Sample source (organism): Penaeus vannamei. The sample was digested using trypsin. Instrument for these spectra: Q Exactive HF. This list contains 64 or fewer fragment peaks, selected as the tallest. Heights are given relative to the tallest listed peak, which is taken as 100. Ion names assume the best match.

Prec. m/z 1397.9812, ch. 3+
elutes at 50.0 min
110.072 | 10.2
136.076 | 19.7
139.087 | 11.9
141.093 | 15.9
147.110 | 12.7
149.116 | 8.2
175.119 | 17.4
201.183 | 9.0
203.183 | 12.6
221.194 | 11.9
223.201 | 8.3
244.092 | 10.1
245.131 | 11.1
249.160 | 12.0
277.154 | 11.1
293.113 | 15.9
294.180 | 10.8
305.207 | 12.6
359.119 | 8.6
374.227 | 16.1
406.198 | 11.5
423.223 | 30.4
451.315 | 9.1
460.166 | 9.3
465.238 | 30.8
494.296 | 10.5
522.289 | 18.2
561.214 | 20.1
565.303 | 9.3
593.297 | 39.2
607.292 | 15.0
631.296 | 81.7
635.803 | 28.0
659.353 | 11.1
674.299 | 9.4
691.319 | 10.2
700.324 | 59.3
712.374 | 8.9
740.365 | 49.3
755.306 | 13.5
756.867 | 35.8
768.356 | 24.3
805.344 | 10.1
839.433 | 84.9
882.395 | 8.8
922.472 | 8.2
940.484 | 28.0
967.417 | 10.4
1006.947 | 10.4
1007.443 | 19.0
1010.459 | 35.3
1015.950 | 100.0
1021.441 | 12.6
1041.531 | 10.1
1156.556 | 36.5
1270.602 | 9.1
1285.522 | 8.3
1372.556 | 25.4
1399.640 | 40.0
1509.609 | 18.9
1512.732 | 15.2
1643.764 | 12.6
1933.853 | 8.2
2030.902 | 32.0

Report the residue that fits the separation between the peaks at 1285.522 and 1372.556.
Here the gap is 87.034, a match for serine (S) with its residue mass of 87.032.

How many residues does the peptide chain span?
34 amino acid residues.

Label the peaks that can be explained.
175.119	y1+ +R
631.296	y5+
768.356	y6+ +H
882.395	y7+ +N
1010.459	y8+ +Q
1285.522	y10+ +C[Carbamidomethyl]D
1372.556	y11+ +S
1509.609	y12+ +H
755.306	y12++
1933.853	y16+
967.417	y16++
2030.902	y17+ +P
1015.950	y17++
465.238	b1+ +[iTRAQ8plex]-C[Carbamidomethyl]
593.297	b3+ +GA
740.365	b4+ +F
839.433	b5+ +V
940.484	b6+ +T
1041.531	b7+ +T
1156.556	b8+ +D
1270.602	b10+ +GG
1399.640	b11+ +E
1512.732	b12+ +L
1643.764	b13+ +M
1006.947	y17-H2O++
1007.443	y17-NH3++
922.472	b6-H2O+
565.303	a3+
712.374	a4+
244.092	internal-DQ
245.131	internal-LM
249.160	internal-LY-CO
277.154	internal-LY
293.113	internal-YE
294.180	internal-PPV
359.119	internal-DGGE
406.198	internal-LYE
423.223	internal-PPVE
522.289	internal-PPVEV
659.353	internal-PPVEVH
110.072	immonium H
136.076	immonium Y

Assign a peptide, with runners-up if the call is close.
1. [iTRAQ8plex]-C[Carbamidomethyl]GAFVTTDGGELMLYELPPVEVHSC[Carbamidomethyl]DQNHPC[Carbamidomethyl]QAR, 99%